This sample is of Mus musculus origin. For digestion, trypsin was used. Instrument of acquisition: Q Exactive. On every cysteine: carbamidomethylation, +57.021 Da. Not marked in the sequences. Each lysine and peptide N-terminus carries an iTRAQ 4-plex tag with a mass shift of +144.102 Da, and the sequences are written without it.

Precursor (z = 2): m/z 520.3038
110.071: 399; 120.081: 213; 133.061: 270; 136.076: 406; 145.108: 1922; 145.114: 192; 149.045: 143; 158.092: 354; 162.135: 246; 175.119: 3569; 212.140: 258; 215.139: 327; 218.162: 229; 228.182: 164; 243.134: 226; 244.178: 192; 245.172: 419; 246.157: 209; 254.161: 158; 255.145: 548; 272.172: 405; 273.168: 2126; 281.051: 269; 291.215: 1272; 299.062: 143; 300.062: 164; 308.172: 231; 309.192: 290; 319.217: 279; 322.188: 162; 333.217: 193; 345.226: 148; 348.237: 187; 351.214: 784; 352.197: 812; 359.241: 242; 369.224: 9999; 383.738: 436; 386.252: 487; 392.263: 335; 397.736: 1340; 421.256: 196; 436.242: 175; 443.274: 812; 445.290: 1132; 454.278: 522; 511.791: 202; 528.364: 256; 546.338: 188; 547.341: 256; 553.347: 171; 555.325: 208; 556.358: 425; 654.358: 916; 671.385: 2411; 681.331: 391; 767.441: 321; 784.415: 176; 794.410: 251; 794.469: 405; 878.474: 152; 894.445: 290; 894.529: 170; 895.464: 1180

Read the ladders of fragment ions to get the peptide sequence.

Charge 2+ and m/z 520.3038 put the neutral mass of the precursor at 1038.593 Da.

Series: y; read from: C-terminus; start: water plus a proton (19.018):
y1 175.119: +156.101 = R
y2 272.172: +97.053 = P
y3 369.224: +97.052 = P
y 654.358: +285.134 = possibly E + R, or V + W (order not shown)
y 767.441: +113.083 = L/I
Final y -> MH+: 272.16 = Q with the terminal +144.10

b ladder (N-terminus first), start = proton (1.007):
b1 273.168: +272.161 = Q with the terminal +144.10
b2 386.252: +113.084 = L/I
b3 443.274: +57.022 = G
b4 556.358: +113.084 = L/I
b5 671.385: +115.027 = D
Taking water and the last b ion from MH+ leaves 350.20 = an unassigned stretch

Assigned peptide QIGIDPPR, theoretical mass 1038.594 Da. The masses do not tell L from I, so that choice is not read from the ladders.

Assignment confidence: 99%
Annotation: tag ion 145.108; y1-NH3 158.092; y1 175.119; a1 245.172; y2-H2O 254.161; y2-NH3 255.145; y2 272.172; b1 273.168; y3-H2O 351.214; y3-NH3 352.197; y3 369.224; b2 386.252; b3 443.274; precursor-NH3++ 511.791; a4 528.364; b4 556.358; y6 654.358; b5 671.385; y7 767.441